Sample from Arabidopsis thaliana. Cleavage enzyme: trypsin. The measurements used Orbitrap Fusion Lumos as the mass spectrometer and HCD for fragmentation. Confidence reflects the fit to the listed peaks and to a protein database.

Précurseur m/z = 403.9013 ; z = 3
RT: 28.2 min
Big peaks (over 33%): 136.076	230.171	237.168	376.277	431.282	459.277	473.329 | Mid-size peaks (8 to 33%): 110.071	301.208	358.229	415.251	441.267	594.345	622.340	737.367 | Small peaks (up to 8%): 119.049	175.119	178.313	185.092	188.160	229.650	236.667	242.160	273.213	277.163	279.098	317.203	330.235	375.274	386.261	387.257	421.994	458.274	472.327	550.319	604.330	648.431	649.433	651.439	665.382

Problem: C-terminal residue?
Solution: K, lysine.

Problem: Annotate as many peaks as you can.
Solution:
- 136.08: imm. Y
- 230.17: tag ion
- 237.17: y(2)++
- 273.21: a(1)
- 279.10: int YD
- 301.21: b(1)
- 330.24: a(2)
- 358.23: b(2)
- 376.28: y(1)
- 431.28: a(3)
- 441.27: b(3)-H2O
- 459.28: b(3)
- 473.33: y(2)
- 594.35: a(4)
- 604.33: b(4)-H2O
- 622.34: b(4)
- 737.37: b(5)

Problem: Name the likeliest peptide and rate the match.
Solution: [+229.1629]-AGTYDPK[+229.1629]
Probability: 99%
Close rivals: -

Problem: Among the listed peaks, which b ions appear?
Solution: b1, b2, b3, b4 and b5.

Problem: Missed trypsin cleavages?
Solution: None.

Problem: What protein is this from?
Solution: Malate dehydrogenase 2, peroxisomal (PMDH2, Q9ZP05), residues 176 to 182 (not unique: other genes encoding it, 1).